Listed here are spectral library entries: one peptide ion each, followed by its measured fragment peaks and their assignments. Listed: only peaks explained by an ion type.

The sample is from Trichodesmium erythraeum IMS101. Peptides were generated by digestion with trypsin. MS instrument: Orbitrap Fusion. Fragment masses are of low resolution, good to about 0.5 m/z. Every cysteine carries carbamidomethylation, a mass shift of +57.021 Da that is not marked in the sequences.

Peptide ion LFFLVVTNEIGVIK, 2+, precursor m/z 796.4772
147.1 37 y1
233.0 74 a2
261.0 100 b2
341.1 33 y3-H2O
408.1 78 b3
416.1 39 y4
820.3 46 b7
873.4 69 y8
1071.4 66 y10
1072.6 40 y10 13C
Estimated probability: 0.99

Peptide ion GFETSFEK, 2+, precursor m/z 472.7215
129.1 9 y1-H2O
147.1 15 y1
177.1 100 a2
205.1 16 b2
258.1 18 y2-H2O
276.0 16 y2
417.2 7 b4-H2O
423.1 20 y3
510.2 15 y4
511.2 6 y4 13C
611.2 26 y5
612.3 8 y5 13C
740.3 30 y6
741.3 13 y6 13C
Estimated probability: 0.99